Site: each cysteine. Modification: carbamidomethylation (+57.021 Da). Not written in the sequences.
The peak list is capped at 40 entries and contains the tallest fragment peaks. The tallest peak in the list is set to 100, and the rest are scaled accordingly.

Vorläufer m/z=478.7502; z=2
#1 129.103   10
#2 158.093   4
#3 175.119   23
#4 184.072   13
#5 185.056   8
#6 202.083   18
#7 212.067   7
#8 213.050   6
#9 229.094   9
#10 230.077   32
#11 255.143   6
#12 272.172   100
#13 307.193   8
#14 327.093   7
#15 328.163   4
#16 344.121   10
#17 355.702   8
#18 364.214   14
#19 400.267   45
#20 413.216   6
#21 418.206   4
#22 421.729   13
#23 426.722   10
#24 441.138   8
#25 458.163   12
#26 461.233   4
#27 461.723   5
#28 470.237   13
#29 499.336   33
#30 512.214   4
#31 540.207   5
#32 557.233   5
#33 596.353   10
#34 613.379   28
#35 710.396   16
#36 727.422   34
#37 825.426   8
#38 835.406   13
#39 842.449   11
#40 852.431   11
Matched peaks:
175.119  y1
272.172  y2
400.267  y3
499.336  y4
613.379  y5
307.193  y5^2+
727.422  y6
364.214  y6^2+
842.449  y7
421.729  y7^2+
230.077  b2
344.121  b3
458.163  b4
557.233  b5
158.093  y1-NH3
255.143  y2-NH3
596.353  y5-NH3
710.396  y6-NH3
355.702  y6-NH3^2+
825.426  y7-NH3
413.216  y7-NH3^2+
212.067  b2-H2O
213.050  b2-NH3
327.093  b3-NH3
441.138  b4-NH3
540.207  b5-NH3
202.083  a2
470.237  parent-NH3^2+
229.094  int(NN)
328.163  int(NNV)
Interpretation: NDNNVKPR
Posterior probability: 0.99
Also possible: none
Chemical formula: C38H65N15O14
Bonds covered: 7 of 7
Precursor neutral mass: 955.486 Da
Order not shown by the fragments: none

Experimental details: Species: Bombyx mori. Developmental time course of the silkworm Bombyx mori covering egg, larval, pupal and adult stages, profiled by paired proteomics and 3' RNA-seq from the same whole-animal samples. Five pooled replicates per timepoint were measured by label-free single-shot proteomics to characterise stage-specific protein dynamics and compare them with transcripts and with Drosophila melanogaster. Sample details: material: whole animal; time: egg, freshly laid (white); stage: egg. Proteins were cut into peptides with trypsin. Instrument and fragmentation method: Orbitrap Exploris 480, HCD.